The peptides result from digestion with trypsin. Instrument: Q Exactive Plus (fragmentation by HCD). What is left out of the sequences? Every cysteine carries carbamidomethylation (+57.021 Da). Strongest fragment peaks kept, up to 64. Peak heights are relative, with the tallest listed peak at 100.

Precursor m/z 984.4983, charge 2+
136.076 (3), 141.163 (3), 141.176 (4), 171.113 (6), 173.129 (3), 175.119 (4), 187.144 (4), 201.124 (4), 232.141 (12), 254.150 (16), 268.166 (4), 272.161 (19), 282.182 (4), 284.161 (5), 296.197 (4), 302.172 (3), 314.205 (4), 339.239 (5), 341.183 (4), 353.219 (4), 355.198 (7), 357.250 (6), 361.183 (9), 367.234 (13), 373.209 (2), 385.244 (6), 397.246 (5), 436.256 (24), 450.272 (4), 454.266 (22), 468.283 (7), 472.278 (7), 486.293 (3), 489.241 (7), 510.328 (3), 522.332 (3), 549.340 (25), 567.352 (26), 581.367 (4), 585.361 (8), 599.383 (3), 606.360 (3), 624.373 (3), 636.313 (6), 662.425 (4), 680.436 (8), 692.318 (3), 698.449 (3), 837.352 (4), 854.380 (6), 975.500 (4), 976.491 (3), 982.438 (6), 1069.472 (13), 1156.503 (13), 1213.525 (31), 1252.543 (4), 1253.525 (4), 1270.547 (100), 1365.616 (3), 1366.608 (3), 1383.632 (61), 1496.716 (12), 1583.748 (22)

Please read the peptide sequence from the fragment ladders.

Precursor m/z = 984.4983, charge = 2+, neutral mass = 1966.982 Da.

y ladder from the C-terminus, baseline water + proton = 19.018:
y1 175.119: +156.101 = R
y2 232.141: +57.022 = G
y3 361.183: +129.042 = E
y4 489.241: +128.058 = Q
y5 636.313: +147.072 = F
y? 854.380: +218.067 = a gap that fits A + M(+15.99), or M + S (order open)
y? 982.438: +128.058 = Q
y? 1069.472: +87.034 = S
y? 1156.503: +87.031 = S
y? 1213.525: +57.022 = G
y? 1270.547: +57.022 = G
y? 1383.632: +113.085 = L/I
y? 1496.716: +113.084 = L/I
y? 1583.748: +87.032 = S
Delta (MH+ - last y): 384.24 = unidentified residues

b ladder, read from the N-terminal end, beginning with a proton (1.007):
b2 171.113: +170.106 = a gap that fits A + V, or G + L/I (order open)
b3 272.161: +101.048 = T
b4 385.244: +113.083 = L/I
b5 472.278: +87.034 = S
b6 585.361: +113.083 = L/I
b7 698.449: +113.088 = L/I

Result: <170.106>TLSLLGGSSQ<218.067>FQEGR, incomplete where a mass is shown. I and L are not distinguished.

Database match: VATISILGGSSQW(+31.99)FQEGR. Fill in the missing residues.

Gap 170.106 -> VA (170.106)
Gap 218.067 -> W(+31.99) (218.069)
Peptide mass: 1966.975 Da (calculated).

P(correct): 90%
Assigned peaks: b2+ = 171.113 | int(IS-CO) = 173.129 | y1+ = 175.119 | int(IS) = 201.124 | y2+ = 232.141 | b3-H2O+ = 254.150 | b3+ = 272.161 | int(TIS-H2O) = 284.161 | int(ISI-H2O) = 296.197 | int(TIS) = 302.172 | int(ISI) = 314.205 | a4+ = 357.250 | y3+ = 361.183 | b4-H2O+ = 367.234 | int(ATIS) = 373.209 | b4+ = 385.244 | b5-H2O+ = 454.266 | b5+ = 472.278 | y4+ = 489.241 | b6-H2O+ = 567.352 | b6+ = 585.361 | y5+ = 636.313 | b7-H2O+ = 680.436 | y12++ = 692.318 | b7+ = 698.449 | y6-NH3+ = 837.352 | y6+ = 854.380 | precursor-H2O++ = 975.500 | y7+ = 982.438 | y8+ = 1069.472 | y9+ = 1156.503 | y10+ = 1213.525 | y11-H2O+ = 1252.543 | y11-NH3+ = 1253.525 | y11+ = 1270.547 | y12-H2O+ = 1365.616 | y12-NH3+ = 1366.608 | y12+ = 1383.632 | y13+ = 1496.716 | y14+ = 1583.748